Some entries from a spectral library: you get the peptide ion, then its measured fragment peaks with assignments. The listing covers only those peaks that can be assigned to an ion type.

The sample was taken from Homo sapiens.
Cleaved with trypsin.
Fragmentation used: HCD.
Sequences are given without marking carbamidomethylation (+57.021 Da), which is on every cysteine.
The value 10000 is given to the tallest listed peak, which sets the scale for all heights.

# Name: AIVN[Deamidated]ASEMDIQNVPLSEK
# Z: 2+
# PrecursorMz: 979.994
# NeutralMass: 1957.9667
|Mass|Abund|Annotation|
|-----|-----|-----|
|129.102|375|y1-18|
|130.086|329|y1-17|
|147.113|612|y1|
|157.134|1133|a2|
|183.149|504|PL-28 internal|
|185.128|1120|b2|
|187.071|192|N[Deamidated]A internal|
|211.144|644|PL internal|
|214.118|214|NV internal|
|215.103|226|VN[Deamidated] internal|
|217.082|273|SE internal|
|258.145|347|y2-18|
|276.157|271|y2|
|286.138|230|VN[Deamidated]A internal|
|298.176|393|PLS internal|
|345.176|198|y3-18|
|357.177|231|DIQ internal|
|363.187|2073|y3|
|399.225|354|b4|
|427.219|728|PLSE internal|
|470.264|155|b5|
|476.273|367|y4|
|555.315|805|y5-18|
|573.325|10000|y5|
|668.329|191|b7-18|
|672.394|793|y6|
|786.438|714|y7|
|897.469|601|y8-17|
|914.508|454|y8|
|932.401|189|b9|
|1027.583|542|y9|
|1142.604|700|y10|
|1273.649|571|y11|
|1386.664|170|b13|
|1402.690|225|y12|
|1489.719|477|y13|
|1675.807|159|y15|
$$$$
Estimated confidence: 0.99

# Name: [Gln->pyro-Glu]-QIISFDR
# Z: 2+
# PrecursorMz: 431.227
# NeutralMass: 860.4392
|Mass|Abund|Annotation|
|-----|-----|-----|
|120.081|540|imm(F)|
|157.109|162|y1-18|
|158.092|454|y1-17|
|173.129|863|IS-28 internal|
|175.119|4639|y1|
|183.113|182|IS-18 internal|
|197.129|2101|a2|
|201.124|759|IS internal|
|207.113|726|b2-18|
|225.124|342|b2|
|235.108|162|SF internal|
|273.120|1080|y2-17|
|290.147|1406|y2|
|310.212|294|a3|
|338.207|187|b3|
|350.134|119|SFD internal|
|407.230|170|b4-18|
|420.190|285|y3-17|
|437.215|2937|y3|
|506.237|320|y4-18|
|524.247|10000|y4|
|637.331|937|y5|
$$$$
Estimated confidence: 0.99